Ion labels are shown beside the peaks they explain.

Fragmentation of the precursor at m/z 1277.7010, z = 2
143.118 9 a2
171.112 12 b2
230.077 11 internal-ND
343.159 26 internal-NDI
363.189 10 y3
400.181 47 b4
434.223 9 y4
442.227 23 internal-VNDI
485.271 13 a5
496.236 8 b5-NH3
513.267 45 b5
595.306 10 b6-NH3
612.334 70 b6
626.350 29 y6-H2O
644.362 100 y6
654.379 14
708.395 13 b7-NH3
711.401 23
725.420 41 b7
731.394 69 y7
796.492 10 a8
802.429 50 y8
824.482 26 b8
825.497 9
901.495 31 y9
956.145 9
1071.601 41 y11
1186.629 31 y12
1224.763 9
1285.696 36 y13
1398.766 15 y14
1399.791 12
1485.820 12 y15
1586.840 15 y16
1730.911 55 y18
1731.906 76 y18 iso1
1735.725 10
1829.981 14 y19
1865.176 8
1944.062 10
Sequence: AVNDIVLVGSTSIVDGLVASPLASEK (99%)
Modified residues: none | Intensity explained: 90% | Bonds covered: 18 of 25 | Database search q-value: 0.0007 | From protein: Precursor of the S-layer proteins (slpA, Q183M8) | Position in protein: 418-443 | Order not shown by the fragments: A1-V2, N3-D4, G9-S10, G16-L17, P21-L22, S24-K26

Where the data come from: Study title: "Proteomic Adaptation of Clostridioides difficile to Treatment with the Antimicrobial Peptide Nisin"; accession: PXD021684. The specimen is from Clostridioides difficile 630. The study follows the proteome of Clostridioides difficile 630Δerm adapting to a sublethal dose of the antimicrobial peptide nisin. Cultures in three biological replicates were sampled before treatment and 90 and 180 min after nisin addition. Cytosolic and membrane-enriched fractions were analysed separately by gel-based LC-MS/MS. Conditions of this sample: strain: 630Δerm; genotype: wild type; material: cells; medium: brain heart infusion; treatment: none (control, before nisin); time: 0 min; extract: membrane fraction; method: Q Exactive, top10 DDA. The peptides result from digestion with trypsin. Fragmentation technique: HCD.